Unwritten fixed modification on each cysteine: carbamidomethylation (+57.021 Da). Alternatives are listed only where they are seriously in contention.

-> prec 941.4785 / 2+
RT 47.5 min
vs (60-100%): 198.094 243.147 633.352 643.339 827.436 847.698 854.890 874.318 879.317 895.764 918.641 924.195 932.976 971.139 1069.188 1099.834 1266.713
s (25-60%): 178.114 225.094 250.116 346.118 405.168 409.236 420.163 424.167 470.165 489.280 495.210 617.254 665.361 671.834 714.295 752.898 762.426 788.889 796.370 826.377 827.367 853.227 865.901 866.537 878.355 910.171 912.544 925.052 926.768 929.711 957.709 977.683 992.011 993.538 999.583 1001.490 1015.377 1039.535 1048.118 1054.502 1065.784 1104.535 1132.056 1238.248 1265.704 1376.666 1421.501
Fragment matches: 470.165 (b4) | 633.352 (y10++) | 714.295 (b6) | 827.367 (b7) | 1265.704 (y10) | 1376.666 (b11)
First choice: CPTQ[Ammonia-loss]FPLILWHPYAR
Certainty: 40%
Runners-up: -
Neutral mass: 1880.942 Da

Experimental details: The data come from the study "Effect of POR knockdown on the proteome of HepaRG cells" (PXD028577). The sample was sourced from Homo sapiens. Conditions of this sample: strain: HepaRG; material: differentiated HepaRG cells; genotype: vector control. enzyme=trypsin. Spectrometer: 6550 iFunnel Q-TOF LC/MS.